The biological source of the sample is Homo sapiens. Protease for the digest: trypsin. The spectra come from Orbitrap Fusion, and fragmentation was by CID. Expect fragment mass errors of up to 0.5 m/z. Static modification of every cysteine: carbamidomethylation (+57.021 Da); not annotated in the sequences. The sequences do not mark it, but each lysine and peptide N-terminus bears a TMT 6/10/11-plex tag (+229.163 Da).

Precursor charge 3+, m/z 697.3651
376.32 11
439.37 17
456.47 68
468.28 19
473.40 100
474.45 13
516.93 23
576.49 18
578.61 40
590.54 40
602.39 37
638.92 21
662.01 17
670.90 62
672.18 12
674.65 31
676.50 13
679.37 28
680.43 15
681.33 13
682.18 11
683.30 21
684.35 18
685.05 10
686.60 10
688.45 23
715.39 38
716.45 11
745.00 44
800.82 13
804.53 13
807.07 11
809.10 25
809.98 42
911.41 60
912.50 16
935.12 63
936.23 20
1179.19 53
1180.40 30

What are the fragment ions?
376.32 y1; 473.40 y2; 602.39 y3; 715.39 y4; 911.41 y6; 456.47 y6^2; 578.61 y8^2; 807.07 b5; 935.12 b6; 468.28 b6^2; 516.93 b7^2; 590.54 b8^2; 638.92 b9^2; 688.45 b10^2; 745.00 b11^2; 809.10 b12^2; 679.37 b10-H2O^2; 474.45 y2 iso1; 716.45 y4 iso1; 912.50 y6 iso1; 936.23 b6 iso1

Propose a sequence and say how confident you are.
CMDGNQPFPVLEPK (0.99)